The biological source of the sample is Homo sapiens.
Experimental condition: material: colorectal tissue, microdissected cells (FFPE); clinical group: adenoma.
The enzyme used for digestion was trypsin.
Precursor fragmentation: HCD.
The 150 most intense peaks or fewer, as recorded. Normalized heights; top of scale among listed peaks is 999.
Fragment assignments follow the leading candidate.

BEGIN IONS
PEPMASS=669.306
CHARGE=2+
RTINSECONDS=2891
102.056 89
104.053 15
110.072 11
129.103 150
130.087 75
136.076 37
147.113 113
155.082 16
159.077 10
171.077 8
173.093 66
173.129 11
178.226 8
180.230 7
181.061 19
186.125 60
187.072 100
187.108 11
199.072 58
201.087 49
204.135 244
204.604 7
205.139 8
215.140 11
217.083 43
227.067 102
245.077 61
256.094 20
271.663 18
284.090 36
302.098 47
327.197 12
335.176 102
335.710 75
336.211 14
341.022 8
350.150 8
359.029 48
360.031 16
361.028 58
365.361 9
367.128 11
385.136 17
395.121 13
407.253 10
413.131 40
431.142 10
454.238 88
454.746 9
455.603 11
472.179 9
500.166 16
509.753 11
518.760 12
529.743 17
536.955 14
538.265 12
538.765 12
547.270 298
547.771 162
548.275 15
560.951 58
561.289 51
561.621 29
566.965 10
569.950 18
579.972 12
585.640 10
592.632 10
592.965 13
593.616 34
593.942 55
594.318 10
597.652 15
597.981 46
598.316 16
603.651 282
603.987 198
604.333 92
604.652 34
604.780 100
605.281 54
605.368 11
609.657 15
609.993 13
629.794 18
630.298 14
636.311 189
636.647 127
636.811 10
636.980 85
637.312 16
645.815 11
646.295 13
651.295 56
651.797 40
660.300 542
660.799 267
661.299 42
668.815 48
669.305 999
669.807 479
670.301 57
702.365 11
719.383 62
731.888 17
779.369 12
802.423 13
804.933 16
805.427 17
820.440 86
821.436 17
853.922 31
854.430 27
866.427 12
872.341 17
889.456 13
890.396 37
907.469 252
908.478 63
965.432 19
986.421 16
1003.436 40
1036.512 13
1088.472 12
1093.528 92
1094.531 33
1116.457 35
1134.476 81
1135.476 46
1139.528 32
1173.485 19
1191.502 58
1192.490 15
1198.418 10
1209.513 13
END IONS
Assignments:
a1	102.056
imm. M	104.053
y1-18	129.103
y1-17	130.087
y1	147.113
GE-28 internal	159.077
y2-18	186.125
GE internal	187.072
y2-17	187.108
y2	204.135
y2 iso1	205.139
a2	217.083
b2-18	227.067
b2	245.077
b3-18	284.090
b3	302.098
y3	335.176
b4-18	413.131
b4	431.142
y8(2+)	454.238
b5-18	500.166
y9-18(2+)	509.753
y9(2+)	518.760
y10-18(2+)	538.265
y10-18(2+) iso1	538.765
y10(2+)	547.270
y10(2+) iso1	547.771
y10(2+) iso2	548.275
y11(2+)	604.780
y11(2+) iso1	605.281
precursor-18(2+)	660.300
precursor-18(2+) iso1	660.799
precursor-18(2+) iso2	661.299
precursor(2+)	669.305
precursor(2+) iso1	669.807
y6-17	702.365
y6	719.383
y7-18	802.423
y7	820.440
b8-18	872.341
y8-18	889.456
y8	907.469
y8 iso1	908.478
b9	1003.436
y9	1036.512
y10	1093.528
y10 iso1	1094.531
b10-18	1116.457
b10	1134.476
b10 iso1	1135.476
b11-18	1173.485
b11	1191.502
ID: EDGESTDRLMGK - 99%
Calculated monoisotopic mass: 1336.5929 Da
Matched intensity: 66%
Bonds covered: 9 of 11
Observed mass: 1336.597 Da
Order not shown by the fragments: D7-L9